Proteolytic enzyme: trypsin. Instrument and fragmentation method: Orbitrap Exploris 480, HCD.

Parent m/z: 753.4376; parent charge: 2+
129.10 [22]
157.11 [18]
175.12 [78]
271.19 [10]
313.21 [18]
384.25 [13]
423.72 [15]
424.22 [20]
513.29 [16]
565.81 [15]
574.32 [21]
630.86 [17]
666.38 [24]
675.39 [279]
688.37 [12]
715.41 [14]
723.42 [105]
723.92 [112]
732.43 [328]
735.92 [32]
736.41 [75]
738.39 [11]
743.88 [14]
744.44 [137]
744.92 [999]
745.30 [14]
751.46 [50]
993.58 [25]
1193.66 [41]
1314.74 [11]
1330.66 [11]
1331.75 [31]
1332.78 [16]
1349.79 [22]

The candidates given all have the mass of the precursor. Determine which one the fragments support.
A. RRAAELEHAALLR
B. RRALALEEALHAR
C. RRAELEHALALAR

The peptide is RRAELEHALALAR (C).

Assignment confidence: 0.99
Peak annotations:
157.11 → y1-H2O
175.12 → y1
313.21 → b2
384.25 → b3
513.29 → b4
565.81 → b10-NH3^2
574.32 → b10^2
630.86 → b11^2
666.38 → b12^2
675.39 → y12^2
738.39 → b6-NH3
744.44 → prec-H2O^2
744.92 → prec-NH3^2
751.46 → y7
993.58 → y9
1193.66 → y11
1314.74 → b12-NH3
1331.75 → b12